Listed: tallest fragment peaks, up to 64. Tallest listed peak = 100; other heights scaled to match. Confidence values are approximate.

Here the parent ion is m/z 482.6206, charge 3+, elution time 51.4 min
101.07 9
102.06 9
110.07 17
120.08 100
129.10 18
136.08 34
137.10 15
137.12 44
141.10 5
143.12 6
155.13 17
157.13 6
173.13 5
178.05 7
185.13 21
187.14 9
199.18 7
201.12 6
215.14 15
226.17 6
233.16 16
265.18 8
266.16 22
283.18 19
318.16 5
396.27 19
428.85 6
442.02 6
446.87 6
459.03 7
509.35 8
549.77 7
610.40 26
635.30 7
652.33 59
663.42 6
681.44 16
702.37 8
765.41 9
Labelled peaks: 155.13: y1 | 283.18: y2 | 396.27: y3 | 509.35: y4 | 610.40: y5 | 681.44: y6 | 652.33: b5 | 765.41: b6 | 137.12: y1-H2O | 265.18: y2-H2O | 266.16: y2-NH3 | 635.30: b5-NH3 | 101.07: a1 | 102.06: Imm-E
Leading candidate: QR(+10.01)LEDLATLIQK(+8.01) (99%)
Molecular formula: C50[13C]12H110N12[15N]6O20
Precursor mass error: +2.2 ppm
Explained intensity: 44%
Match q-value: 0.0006
Source protein: Unconventional myosin-Ib (MYO1B, O43795)
Observed mass: 1444.840 Da

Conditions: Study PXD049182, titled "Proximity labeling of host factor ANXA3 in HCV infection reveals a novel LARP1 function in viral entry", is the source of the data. Sample details: organism: Homo sapiens; hepatitis C virus; strain: Huh7.5; material: cell lysate streptavidin pull-down; extract: biotinylated proteins, streptavidin enrichment, in-gel trypsin digest. Digestion protease: trypsin. The fragmentation method was HCD, and the measurements were made on Q Exactive.